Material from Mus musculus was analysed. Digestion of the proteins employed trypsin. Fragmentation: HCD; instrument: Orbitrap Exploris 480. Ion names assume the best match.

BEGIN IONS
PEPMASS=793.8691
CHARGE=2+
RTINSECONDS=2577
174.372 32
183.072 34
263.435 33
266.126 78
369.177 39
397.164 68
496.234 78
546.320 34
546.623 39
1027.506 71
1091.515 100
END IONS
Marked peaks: 266.126: b3 | 397.164: b4 | 496.234: b5 | 1027.506: y10-64 | 1091.515: y10
ID: AGHMVPSDQGEM[Oxidation]ALK - toss-up